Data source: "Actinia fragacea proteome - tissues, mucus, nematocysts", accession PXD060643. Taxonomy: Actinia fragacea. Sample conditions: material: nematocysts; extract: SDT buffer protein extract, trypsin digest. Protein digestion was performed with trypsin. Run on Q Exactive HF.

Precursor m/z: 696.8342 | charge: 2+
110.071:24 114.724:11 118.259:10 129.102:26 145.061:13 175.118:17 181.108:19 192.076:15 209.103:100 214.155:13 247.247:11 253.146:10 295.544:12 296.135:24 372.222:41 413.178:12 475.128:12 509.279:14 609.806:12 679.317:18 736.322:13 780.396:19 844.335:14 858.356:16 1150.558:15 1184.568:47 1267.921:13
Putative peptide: AHSSMVGVDHPQK (90%)
Mass error: -5.6 ppm
Explained intensity: 57%
Backbone bonds with an ion: 5 of 12
From protein: Phosphoglycerate kinase (LOC116299999, A0A6P8IBD6)
Residues: 170-182
Measured neutral mass: 1391.654 Da
Matched peaks: immonium H = 110.071, y(1)-18 = 129.102, a(2) = 181.108, b(2) = 209.103, b(3) = 296.135, y(3) = 372.222, y(4) = 509.279, y(7) = 780.396, y(11) = 1184.568